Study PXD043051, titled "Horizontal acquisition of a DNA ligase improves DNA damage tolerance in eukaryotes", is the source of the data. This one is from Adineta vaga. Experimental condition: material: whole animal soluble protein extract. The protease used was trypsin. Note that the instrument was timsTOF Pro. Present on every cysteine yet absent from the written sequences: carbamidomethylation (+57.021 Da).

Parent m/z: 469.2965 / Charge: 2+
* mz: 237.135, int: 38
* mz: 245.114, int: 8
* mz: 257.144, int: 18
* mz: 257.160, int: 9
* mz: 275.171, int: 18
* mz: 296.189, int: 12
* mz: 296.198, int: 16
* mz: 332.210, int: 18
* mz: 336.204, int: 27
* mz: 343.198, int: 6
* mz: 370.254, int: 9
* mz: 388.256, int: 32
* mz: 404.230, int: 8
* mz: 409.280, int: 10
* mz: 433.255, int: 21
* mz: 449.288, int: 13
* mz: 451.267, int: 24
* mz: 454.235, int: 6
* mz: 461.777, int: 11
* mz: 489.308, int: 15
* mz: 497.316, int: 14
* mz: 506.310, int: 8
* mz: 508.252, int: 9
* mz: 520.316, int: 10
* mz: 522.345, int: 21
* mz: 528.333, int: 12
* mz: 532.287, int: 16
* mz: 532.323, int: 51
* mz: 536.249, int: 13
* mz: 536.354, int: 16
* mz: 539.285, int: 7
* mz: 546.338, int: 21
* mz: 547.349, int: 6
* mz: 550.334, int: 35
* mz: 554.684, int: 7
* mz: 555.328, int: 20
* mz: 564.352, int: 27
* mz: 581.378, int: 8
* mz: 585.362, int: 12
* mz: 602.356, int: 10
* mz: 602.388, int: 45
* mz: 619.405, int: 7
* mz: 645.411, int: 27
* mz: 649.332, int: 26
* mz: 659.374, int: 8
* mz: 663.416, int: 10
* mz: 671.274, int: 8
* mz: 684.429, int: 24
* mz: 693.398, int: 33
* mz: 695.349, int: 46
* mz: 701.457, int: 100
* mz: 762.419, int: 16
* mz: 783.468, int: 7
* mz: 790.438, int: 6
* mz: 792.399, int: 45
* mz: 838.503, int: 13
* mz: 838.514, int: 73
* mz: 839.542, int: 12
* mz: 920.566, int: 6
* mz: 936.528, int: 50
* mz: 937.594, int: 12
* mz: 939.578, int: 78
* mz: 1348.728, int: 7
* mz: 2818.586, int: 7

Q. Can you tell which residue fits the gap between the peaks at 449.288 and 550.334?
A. Gap 101.046: threonine (T), residue mass 101.048.

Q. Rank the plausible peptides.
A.
#1 VHVLTIQK	confident, 99%

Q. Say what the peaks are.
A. {"701.457": "y6+", "838.514": "y7+", "532.323": "b5-H2O+", "602.388": "y5+", "237.135": "b2+", "550.334": "b5+", "388.256": "y3+", "645.411": "b6-H2O+", "336.204": "b3+", "684.429": "y6-NH3+", "451.267": "int(HVLT)", "522.345": "a5+", "275.171": "y2+", "332.210": "b6++", "489.308": "y4+", "449.288": "b4+", "585.362": "y5-NH3+", "663.416": "b6+", "257.160": "y2-H2O+", "343.198": "int(TIQ)"}